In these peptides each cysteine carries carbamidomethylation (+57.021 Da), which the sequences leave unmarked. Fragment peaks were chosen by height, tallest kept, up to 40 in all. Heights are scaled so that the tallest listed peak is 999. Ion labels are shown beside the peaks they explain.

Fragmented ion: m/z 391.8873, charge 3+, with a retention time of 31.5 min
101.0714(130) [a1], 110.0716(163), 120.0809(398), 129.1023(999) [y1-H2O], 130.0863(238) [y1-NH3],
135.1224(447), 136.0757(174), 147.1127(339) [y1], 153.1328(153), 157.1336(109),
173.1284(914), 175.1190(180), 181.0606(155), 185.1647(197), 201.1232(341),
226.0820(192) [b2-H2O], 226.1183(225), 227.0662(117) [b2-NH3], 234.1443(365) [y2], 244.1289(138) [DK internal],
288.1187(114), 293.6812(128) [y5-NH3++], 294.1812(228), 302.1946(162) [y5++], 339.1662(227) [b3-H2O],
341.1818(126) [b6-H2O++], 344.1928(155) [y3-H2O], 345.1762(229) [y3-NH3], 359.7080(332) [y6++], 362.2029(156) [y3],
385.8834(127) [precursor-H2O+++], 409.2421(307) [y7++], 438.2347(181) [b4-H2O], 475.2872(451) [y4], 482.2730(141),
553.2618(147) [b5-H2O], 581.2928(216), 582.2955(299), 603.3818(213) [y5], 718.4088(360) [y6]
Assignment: QDLVDKLQSK
Reliability: confident
Not ruled out: none close
Molecular formula: C50H88N14O18
Monoisotopic mass: 1172.6401 Da
Mass error: -0.0 ppm
Matched intensity: 57%
Bond coverage: 7 of 9
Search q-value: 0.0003
Residues the ladder does not order: Q1-L3

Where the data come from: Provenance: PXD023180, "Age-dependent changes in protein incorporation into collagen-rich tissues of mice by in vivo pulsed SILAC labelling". The sample analysed here came from Mus musculus. The sample: treatment: pulsed SILAC heavy lysine diet. The peptides come from proteins digested with trypsin. MS/MS fragmentation: HCD.